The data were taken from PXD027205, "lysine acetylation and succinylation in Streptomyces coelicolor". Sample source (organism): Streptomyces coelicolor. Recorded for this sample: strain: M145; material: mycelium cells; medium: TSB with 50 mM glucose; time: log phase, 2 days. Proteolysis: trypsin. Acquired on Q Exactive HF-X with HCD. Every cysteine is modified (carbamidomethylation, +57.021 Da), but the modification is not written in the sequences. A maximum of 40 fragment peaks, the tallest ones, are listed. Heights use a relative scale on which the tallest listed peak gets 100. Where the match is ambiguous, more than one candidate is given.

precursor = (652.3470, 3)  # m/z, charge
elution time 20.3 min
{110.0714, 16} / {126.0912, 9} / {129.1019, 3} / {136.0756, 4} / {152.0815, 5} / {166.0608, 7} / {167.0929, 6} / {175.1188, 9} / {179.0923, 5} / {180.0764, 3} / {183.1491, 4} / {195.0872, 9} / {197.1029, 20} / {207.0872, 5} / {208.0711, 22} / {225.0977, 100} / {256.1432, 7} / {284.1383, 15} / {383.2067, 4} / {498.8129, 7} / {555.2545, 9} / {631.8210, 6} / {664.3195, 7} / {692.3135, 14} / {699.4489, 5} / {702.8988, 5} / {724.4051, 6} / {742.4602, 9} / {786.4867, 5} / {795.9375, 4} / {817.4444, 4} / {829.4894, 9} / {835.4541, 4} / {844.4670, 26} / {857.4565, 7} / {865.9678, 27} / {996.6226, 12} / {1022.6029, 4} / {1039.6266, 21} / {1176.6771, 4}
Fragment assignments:
- 225.10: b2
- 865.97: y15²⁺
- 1039.63: y9
- 197.10: a2
- 110.07: Imm-H
- 284.14: int. PW
- 692.31: int. PWVGDH
- 175.12: y1
- 829.49: y7
- 742.46: y6
- 555.25: int. PWVGD
- 256.14: int. PW-CO
- 857.46: y15-NH3²⁺
- 664.32: b6
- 724.41: y13²⁺
- 207.09: b2-H2O
- 1022.60: y9-NH3
- 383.21: int. PWV
- 1176.68: y10
- 817.44: y14²⁺
Best candidate: SHPWVGDHPLSPK[+43.0058]SVIR
Conf.: 55%